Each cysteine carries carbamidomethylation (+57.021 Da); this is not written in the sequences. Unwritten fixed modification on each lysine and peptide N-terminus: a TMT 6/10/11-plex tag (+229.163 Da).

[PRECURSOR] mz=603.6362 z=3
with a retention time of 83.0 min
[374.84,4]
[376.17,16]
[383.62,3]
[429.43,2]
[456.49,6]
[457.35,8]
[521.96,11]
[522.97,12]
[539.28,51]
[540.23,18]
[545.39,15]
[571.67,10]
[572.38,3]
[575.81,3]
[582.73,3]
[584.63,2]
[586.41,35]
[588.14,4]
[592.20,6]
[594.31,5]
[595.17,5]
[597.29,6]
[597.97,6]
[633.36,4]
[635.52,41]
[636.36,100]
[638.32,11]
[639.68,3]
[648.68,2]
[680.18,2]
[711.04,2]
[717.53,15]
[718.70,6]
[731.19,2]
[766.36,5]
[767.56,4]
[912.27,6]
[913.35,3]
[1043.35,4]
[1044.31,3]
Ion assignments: 376.17 y1, 383.62 y4 2+, 521.96 b6 2+, 539.28 y2, 540.23 y2 isotope, 586.41 b7 2+, 635.52 b8 2+, 638.32 y3, 717.53 b9 2+, 766.36 y4, 912.27 b5, 913.35 b5 isotope, 1043.35 b6, 1044.31 b6 isotope
Leading candidate: CYCQAMQVYK
Confidence: confident
Also possible: none
PTMs: only the fixed ones
Elemental formula: C73[13C]8H127N17[15N]2O21S3
Calculated mass: 1807.8825 Da
Precursor mass error: +2.4 ppm
Explained intensity: 50%
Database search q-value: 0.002
Measured neutral mass: 1807.887 Da
Stretches of unproven order: C1-A5

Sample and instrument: Organisms in this study: Homo sapiens and Mus musculus. Sample conditions: material: hippocampus; tmt channels: Ubqln2 knockout and wild type littermates mixed; method: TMT10-plex SPS-MS3, Orbitrap Fusion; fraction: 12. Protease used: trypsin. Frag. method: CID. Fragment masses are of low resolution, good to about 0.5 m/z.